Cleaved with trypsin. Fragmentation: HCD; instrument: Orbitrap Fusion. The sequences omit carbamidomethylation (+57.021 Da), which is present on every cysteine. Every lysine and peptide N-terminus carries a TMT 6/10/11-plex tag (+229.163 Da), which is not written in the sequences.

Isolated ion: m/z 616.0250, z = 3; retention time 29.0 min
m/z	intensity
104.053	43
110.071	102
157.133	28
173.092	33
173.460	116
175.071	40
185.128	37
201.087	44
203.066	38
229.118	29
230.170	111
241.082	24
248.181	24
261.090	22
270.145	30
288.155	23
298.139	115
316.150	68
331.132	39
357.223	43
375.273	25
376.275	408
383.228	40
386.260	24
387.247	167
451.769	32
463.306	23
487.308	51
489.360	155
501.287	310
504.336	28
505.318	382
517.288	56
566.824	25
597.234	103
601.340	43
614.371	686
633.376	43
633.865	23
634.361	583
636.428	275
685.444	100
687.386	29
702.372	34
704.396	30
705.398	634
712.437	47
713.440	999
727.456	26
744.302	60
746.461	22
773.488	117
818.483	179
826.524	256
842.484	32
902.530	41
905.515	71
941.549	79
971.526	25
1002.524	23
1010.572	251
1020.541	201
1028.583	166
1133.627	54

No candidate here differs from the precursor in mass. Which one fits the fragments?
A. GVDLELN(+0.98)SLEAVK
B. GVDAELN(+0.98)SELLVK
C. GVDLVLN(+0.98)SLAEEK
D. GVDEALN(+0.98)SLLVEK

Result: C, GVDLVLN(+0.98)SLAEEK. How many b and y ions does each candidate match? 5 for A, 3 for B, 15 for C and 4 for D.

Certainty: 99%
Assignments: {"int LA-CO": 157.133, "int AE-CO": 173.092, "int N(+0.98)S-CO": 175.071, "int LA": 185.128, "int AE": 201.087, "int N(+0.98)S": 203.066, "int DL": 229.118, "cleaved tag": 230.170, "int LN(+0.98)S-H2O": 298.139, "int LN(+0.98)S": 316.150, "y1+": 376.275, "b2+": 386.260, "y2-H2O+": 487.308, "b3+": 501.287, "y2+": 505.318, "b4+": 614.371, "y3+": 634.361, "a5+": 685.444, "y4-H2O+": 687.386, "y4+": 705.398, "b5+": 713.440, "y5+": 818.483, "b6+": 826.524, "y6+": 905.515, "b7+": 941.549, "y7-H2O+": 1002.524, "b8-H2O+": 1010.572, "y7+": 1020.541, "b8+": 1028.583, "y8+": 1133.627}